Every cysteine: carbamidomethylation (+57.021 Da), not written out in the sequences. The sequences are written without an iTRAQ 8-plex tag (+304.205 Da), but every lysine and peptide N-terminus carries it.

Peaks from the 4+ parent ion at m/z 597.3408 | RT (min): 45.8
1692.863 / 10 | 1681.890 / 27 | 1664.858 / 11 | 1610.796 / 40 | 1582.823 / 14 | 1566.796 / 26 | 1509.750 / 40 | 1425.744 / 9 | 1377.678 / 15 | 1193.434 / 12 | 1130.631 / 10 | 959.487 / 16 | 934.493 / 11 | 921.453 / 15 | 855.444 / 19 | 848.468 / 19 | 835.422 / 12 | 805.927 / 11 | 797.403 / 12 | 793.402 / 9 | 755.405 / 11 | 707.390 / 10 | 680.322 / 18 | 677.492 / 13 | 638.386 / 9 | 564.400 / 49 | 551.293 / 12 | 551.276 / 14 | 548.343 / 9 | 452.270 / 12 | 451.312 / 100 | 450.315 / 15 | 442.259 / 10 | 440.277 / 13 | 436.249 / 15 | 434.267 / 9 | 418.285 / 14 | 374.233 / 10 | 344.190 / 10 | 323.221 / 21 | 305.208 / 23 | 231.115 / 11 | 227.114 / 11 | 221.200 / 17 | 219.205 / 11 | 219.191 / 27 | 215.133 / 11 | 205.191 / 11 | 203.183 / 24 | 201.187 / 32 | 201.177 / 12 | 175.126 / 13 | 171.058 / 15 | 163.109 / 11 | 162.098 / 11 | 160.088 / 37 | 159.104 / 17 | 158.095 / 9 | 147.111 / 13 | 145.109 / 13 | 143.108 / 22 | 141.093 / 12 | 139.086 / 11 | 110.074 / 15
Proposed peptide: MDELQLFRGDTVLLK, probability 0.99
Modifications: only the fixed ones
Formula: C93[13C]14H180N26[15N]2O30S
Calculated monoisotopic mass: 2385.3551 Da
Mass error: -8.8 ppm
Share of listed intensity explained: 35%
Backbone bonds with an ion: 10 of 14
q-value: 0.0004
Protein match: Transitional endoplasmic reticulum ATPase (Vcp, Q01853)
Position in protein: 46-60
Measured neutral mass: 2385.334 Da
Stretches of unproven order: L6-D10
Fragment assignments:
b1 436.249
y1 451.312
b2 551.276
y2 564.400
y3 677.492
b3 680.322
b4 793.402
b11-NH3(2+) 797.403
b11(2+) 805.927
b12(2+) 855.444
b5 921.453
b9-NH3 1377.678
b10 1509.750
b11 1610.796
b12-NH3 1692.863

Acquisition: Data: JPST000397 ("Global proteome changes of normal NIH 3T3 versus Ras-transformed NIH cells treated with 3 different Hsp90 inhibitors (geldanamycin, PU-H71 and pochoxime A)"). The origin of the sample is Mus musculus. Cell pellets after 24 h inhibitor or DMSO treatment; tryptic digestion, iTRAQ 8-plex labelling, peptide fractionation, LC-MS/MS on TripleTOF 5600, quantification with ProteinPilot. Conditions of this sample: material: cultured fibroblast cells; time: 24 h treatment; medium: DMEM with 10% fetal bovine serum; mixed in run: normal NIH-3T3 and Ras-transformed NIH-3T3 cells treated with vehicle (DMSO), geldanamycin, PU-H71 or pochoxime A. Protein digestion was performed with trypsin. The mass spectrometer used for acquisition was TripleTOF 5600.